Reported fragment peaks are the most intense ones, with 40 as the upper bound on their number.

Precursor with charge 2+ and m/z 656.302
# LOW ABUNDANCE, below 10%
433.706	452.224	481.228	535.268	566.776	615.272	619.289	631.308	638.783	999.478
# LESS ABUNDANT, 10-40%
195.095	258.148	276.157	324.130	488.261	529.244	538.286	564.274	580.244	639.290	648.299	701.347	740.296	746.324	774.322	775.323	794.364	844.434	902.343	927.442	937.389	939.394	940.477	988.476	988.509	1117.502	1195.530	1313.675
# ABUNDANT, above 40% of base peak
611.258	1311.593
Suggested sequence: GHEGVMYYVEK - secure
Modified residues: none | Elemental formula: C59H86N14O18S | Matched intensity: 47% | Precursor neutral mass: 1310.589 Da | Stretches of unproven order: G1-E3, G4-M6, E10-K11
Peak annotations: [(1311.593, "precursor"), (611.258, "b(6)"), (988.476, "y(8)"), (538.286, "y(4)"), (937.389, "b(8)"), (258.148, "y(2)-H2O"), (324.130, "b(3)"), (774.322, "b(7)"), (746.324, "a(7)"), (276.157, "y(2)"), (701.347, "y(5)")]

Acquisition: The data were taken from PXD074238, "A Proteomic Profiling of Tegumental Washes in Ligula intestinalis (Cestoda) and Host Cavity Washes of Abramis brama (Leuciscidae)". Sample conditions: extract: PBS wash with protease inhibitors. Cleavage enzyme: trypsin. The instrument in this experiment was timsTOF Pro.